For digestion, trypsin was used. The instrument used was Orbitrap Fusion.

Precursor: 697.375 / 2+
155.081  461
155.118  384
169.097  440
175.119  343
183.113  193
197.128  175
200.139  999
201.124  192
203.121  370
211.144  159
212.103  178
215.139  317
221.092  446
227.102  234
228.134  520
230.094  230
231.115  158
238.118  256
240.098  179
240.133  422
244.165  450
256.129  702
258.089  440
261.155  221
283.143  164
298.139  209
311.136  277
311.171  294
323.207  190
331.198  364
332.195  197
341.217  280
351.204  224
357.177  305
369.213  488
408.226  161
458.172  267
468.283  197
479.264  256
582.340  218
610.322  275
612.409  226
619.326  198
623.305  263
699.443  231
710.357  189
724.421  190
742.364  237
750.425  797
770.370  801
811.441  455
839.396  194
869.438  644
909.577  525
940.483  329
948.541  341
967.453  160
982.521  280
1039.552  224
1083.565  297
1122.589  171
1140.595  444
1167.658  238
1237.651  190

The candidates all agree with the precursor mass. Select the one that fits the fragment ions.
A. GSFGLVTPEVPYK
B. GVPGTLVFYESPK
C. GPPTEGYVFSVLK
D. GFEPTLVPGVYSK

B, i.e. GVPGTLVFYESPK.

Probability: 0.99
Fragment matches:
244.165 → y2
331.198 → y3
623.305 → y5
770.370 → y6
869.438 → y7
982.521 → y8
1083.565 → y9
1140.595 → y10
1237.651 → y11
619.326 → y11++
311.171 → b4
1122.589 → y10-H2O
610.322 → y11-H2O++
238.118 → PGT-H2O internal
256.129 → PGT internal
369.213 → PGTL internal
468.283 → PGTLV internal
Apparently also in the isolation window: NIEEPISPALLAK/2 at m/z 697.90, with b2 228.134, b3 357.177, y6 612.409, y7 699.443, y9 909.577, y11 1167.658